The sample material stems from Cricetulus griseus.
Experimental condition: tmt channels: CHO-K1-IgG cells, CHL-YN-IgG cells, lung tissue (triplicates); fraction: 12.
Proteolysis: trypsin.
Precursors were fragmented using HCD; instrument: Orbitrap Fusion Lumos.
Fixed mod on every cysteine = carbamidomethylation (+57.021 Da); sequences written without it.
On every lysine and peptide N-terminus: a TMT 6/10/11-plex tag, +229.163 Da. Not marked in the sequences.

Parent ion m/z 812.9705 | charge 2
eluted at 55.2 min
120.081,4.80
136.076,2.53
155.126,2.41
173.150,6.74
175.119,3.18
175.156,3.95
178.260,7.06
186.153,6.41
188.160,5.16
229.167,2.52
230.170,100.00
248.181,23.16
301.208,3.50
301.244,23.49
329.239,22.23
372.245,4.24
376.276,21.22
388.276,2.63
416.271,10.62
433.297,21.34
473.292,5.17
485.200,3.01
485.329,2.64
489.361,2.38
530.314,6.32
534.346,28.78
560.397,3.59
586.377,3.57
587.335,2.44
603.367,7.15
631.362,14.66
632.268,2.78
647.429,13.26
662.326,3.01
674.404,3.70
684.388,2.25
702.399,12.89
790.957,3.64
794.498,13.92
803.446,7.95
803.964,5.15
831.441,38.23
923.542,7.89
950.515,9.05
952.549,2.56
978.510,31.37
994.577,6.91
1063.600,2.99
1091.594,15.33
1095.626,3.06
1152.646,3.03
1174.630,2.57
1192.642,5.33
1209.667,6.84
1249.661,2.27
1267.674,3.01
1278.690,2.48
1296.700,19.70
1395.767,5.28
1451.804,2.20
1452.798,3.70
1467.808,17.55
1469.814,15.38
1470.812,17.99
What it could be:
#1 VSGGTAEFITGK (prob. 99%)
PTMs: only the fixed ones | Chemical formula: C67[13C]8H123N15[15N]2O22 | Precursor mass error: +1.6 ppm | Cleavages seen: 11 of 11
Identified fragments: 376.276 = y1, 433.297 = y2, 534.346 = y3, 647.429 = y4, 794.498 = y5, 923.542 = y6, 994.577 = y7, 1095.626 = y8, 1152.646 = y9, 1209.667 = y10, 1296.700 = y11, 329.239 = b1, 416.271 = b2, 473.292 = b3, 530.314 = b4, 631.362 = b5, 702.399 = b6, 831.441 = b7, 978.510 = b8, 1091.594 = b9, 1192.642 = b10, 1249.661 = b11, 1278.690 = y11-H2O, 684.388 = b6-H2O, 1174.630 = b10-H2O, 301.244 = a1, 388.276 = a2, 603.367 = a5, 674.404 = a6, 803.446 = a7, 950.515 = a8, 1063.600 = a9, 803.964 = parent-H2O^2, 120.081 = immonium F, 230.170 = intact tag